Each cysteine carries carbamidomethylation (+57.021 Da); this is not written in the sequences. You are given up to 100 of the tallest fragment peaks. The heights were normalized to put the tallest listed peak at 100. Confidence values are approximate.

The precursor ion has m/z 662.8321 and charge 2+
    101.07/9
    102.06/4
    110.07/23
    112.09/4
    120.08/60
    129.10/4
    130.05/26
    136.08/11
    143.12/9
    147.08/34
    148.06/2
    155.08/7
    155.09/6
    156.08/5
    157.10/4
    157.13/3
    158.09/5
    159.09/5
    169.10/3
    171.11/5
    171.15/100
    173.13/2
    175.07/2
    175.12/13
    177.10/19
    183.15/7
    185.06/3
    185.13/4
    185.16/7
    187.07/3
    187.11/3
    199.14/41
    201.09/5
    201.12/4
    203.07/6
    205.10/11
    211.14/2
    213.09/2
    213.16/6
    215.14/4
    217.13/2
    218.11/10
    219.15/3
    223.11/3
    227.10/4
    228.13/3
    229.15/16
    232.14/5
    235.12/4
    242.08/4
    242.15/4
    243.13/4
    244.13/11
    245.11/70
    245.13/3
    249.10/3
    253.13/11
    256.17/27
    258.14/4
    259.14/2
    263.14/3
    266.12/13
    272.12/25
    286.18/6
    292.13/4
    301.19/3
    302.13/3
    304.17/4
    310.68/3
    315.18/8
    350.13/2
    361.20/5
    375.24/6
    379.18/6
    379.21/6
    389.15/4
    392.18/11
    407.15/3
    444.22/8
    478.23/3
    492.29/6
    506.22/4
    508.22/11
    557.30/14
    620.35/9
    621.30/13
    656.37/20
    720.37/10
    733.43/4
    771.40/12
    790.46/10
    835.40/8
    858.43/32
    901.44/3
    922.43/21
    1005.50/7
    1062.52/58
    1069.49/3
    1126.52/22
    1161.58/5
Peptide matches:
#1 VVGFSDVLEM[+15.9949]GR | confident, 99%
Modifications: oxidation on M10 | Molecular formula: C57H93N15O19S | Theoretical neutral mass: 1323.6493 Da | Cleavages seen: 10 of 11 | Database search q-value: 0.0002 | Order not shown by the fragments: none
Matched peaks:
y1	175.12
y2	232.14
y3	379.18
y4	508.22
y5	621.30
y6	720.37
y7	835.40
y8	922.43
y9	1069.49
y10	1126.52
b2	199.14
b3	256.17
y1-NH3	158.09
y3-CH4SO	315.18
y4-CH4SO	444.22
y5-CH4SO	557.30
y6-CH4SO	656.37
y7-CH4SO	771.40
y8-CH4SO	858.43
y9-CH4SO	1005.50
y10-CH4SO	1062.52
y11-CH4SO	1161.58
a2	171.15
int(GFS)	292.13
int(SDV)	302.13
int(VGF)	304.17
int(FSD)	350.13
int(GFSD)	407.15
Imm-E	102.06
Imm-R-NH3	112.09
Imm-F	120.08

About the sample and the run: Sample species: Synechococcus elongatus PCC 7942 = FACHB-805. Conditions of this sample: strain: PCC 7942; material: isolated thylakoid membranes; genotype: wild type; medium: BG11; treatment: growth light (40 µmol photons m-2 s-1); time: 14 days. The proteins underwent trypsin digestion. The instrument in this experiment was Q Exactive.